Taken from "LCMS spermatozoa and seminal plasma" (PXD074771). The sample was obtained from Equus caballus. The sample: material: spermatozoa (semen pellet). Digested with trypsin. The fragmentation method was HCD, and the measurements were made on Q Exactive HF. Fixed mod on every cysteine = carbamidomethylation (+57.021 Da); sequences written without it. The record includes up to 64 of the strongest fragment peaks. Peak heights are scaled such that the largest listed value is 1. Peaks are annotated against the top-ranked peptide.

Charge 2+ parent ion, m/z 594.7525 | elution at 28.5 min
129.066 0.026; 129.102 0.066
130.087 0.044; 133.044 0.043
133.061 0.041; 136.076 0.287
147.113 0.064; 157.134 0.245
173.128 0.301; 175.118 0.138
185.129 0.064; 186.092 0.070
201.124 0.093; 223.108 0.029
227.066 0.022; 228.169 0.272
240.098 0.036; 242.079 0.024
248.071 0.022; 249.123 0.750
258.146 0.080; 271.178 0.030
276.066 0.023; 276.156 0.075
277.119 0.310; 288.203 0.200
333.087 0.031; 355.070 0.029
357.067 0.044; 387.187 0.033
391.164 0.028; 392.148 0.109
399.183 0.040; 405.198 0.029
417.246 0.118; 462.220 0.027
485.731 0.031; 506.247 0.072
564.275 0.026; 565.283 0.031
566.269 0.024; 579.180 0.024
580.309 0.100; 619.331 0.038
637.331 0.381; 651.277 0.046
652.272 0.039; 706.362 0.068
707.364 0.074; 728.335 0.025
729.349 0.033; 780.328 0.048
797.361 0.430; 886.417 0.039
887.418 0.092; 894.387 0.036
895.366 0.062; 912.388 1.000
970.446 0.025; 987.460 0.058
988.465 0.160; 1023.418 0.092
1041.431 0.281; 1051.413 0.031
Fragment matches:
175.12	y1 +R
288.20	y2 +L
417.25	y3 +E
580.31	y4 +Y
637.33	y5 +G
797.36	y6 +C
399.18	y6++
912.39	y7 +D
1041.43	y8 +E
277.12	b2 +FE
392.15	b3 +D
271.18	y2-NH3
780.33	y6-NH3
895.37	y7-NH3
1023.42	y8-H2O
249.12	a2
248.07	int. DC-CO
276.07	int. DC
333.09	int. DCG
133.04	Imm-C(cam)
136.08	Imm-Y
First choice: FEDCGYELR
Certainty: confident
Molecular formula: C51H73N13O18S
Backbone bonds with an ion: 8 of 8
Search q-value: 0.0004
Source protein: NTR domain-containing protein (A0A3Q2H1I2)
Measured neutral mass: 1187.490 Da
Order taken from the database: none